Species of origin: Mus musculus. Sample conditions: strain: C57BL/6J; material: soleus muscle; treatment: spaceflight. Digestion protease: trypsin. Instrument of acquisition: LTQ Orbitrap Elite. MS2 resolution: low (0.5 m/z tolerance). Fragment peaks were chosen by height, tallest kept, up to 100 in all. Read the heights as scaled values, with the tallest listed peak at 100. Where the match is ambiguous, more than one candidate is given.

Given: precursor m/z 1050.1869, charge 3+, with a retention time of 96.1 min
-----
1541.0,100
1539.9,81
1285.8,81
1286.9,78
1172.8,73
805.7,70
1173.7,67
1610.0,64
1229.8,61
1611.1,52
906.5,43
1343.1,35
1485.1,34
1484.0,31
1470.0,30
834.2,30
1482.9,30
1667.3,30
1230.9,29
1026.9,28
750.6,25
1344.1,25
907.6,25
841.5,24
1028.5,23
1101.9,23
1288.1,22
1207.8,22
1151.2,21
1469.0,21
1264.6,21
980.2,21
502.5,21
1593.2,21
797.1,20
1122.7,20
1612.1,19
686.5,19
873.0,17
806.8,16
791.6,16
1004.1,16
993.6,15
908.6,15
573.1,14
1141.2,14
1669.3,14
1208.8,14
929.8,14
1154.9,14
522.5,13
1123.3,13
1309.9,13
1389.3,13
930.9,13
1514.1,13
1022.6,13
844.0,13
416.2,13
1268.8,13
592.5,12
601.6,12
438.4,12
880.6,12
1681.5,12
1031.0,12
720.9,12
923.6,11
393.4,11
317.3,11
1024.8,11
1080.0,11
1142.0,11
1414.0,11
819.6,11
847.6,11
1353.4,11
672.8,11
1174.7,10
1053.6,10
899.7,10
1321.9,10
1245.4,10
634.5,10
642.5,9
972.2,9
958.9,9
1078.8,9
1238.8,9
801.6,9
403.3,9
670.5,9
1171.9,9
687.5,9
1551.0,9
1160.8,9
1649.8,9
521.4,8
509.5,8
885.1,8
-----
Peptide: (cam)-YGKDATNVGDEGGFAPNILENNEALELLK
Match confidence: 0.30
Alternative assignments: YGK(cam)DATNVGDEGGFAPNILENNEALELLK (prob. 0.20); YGKD(cam)ATNVGDEGGFAPNILENNEALELLK (prob. 0.15)
These differ only in where the modification sits.
Peak identities (top candidate): 502.5 [y4+], 686.5 [y6+], 929.8 [y8+], 522.5 [y9++], 1172.8 [y10+], 1285.8 [y11+], 1610.0 [y14+], 805.7 [y14++], 1171.9 [y22++], 521.4 [b4+], 592.5 [b5+], 906.5 [b8+], 1207.8 [b11+], 1264.6 [b12+], 1539.9 [b15+], 1053.6 [b20++], 687.5 [y6+ iso1], 907.6 [b8+ iso1], 1173.7 [y10+ iso1], 1208.8 [b11+ iso1], 1286.9 [y11+ iso1], 1611.1 [y14+ iso1]